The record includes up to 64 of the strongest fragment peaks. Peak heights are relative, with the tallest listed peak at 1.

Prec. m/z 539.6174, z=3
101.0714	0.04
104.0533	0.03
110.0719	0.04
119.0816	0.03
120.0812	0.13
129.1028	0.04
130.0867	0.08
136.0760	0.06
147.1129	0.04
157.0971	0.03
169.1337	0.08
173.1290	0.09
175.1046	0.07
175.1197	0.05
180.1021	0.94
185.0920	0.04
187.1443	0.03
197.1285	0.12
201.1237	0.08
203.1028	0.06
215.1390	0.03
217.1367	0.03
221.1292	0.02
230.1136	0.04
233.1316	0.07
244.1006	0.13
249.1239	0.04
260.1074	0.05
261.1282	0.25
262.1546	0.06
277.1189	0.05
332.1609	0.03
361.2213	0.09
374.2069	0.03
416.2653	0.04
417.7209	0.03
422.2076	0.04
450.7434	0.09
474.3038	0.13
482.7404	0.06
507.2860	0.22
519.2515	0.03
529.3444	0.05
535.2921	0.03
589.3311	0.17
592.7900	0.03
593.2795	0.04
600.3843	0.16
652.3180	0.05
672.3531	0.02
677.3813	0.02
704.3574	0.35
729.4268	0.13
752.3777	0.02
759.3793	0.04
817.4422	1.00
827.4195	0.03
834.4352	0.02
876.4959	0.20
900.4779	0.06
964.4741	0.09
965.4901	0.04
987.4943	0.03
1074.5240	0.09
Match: LSLTQSDISHIGSMK (prob. 99%)
Modifications: none | Chemical formula: C68H117N19O24S | Mass error: +4.0 ppm | Species: Gallus gallus | Observed mass: 1615.830 Da | Residues whose order the peaks leave open: T4-Q5, D7-I8, G12-M14
Annotation:
ion	m/z
y1	147.11
y4	422.21
y5	535.29
y6	672.35
y7	759.38
y9	987.49
y10	1074.52
y12^2	652.32
y14^2	752.38
b2	201.12
y1-18	129.10
y1-17	130.09
y2-17	261.13
y11-18^2	592.79
y11-17^2	593.28
a2	173.13
imm. Q	101.07
imm. M	104.05
imm. H	110.07
Likely co-fragmented peptide: LM[Oxidation]LDDIVSR, charge 2, m/z 539.28; its peaks: y1 175.12, y3 361.22, y4 474.30, y5 589.33, y6 704.36, y7 817.44, y8 964.47

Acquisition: Sample details: organism: Gallus gallus; fraction: high-pH fraction 7. Protease used: trypsin. MS instrument: Q Exactive | fragmentation: HCD.